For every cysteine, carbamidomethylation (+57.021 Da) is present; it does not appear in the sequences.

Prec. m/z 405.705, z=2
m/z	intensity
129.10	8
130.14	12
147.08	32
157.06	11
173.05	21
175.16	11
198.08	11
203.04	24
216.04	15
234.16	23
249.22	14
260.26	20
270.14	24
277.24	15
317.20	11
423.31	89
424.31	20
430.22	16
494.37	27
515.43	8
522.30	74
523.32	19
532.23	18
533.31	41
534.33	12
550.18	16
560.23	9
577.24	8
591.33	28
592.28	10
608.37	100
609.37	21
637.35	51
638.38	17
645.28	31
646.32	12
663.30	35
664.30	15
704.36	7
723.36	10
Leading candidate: SDNIFSK [0.99]
Calculated monoisotopic mass: 809.3919 Da
Intensity explained: 37%
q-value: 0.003
Protein match: Nitroreductase family protein (B9G79_08380, A0A1Z3N820)
Location: 2-8
Order not fixed by the main ion series: none
Marked peaks:
129.10 y1-H2O
130.14 y1-NH3
147.08 y1
175.16 a2
203.04 b2
234.16 y2
317.20 b3
430.22 b4
494.37 y4
560.23 b5-NH3
577.24 b5
591.33 y5-NH3
592.28 y5-NH3 13C
608.37 y5
609.37 y5 13C
723.36 y6

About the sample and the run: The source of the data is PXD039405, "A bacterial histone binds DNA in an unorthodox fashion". Sample details: organism: Bdellovibrio bacteriovorus; material: cells; extract: sucrose gradient top fraction (soluble cytosolic proteins); method: LTQ Orbitrap Velos, CID, 120 min stepped gradient. Digestion of the proteins employed trypsin. For these spectra the fragmentation method was CID. MS2 resolution: low (0.5 m/z tolerance).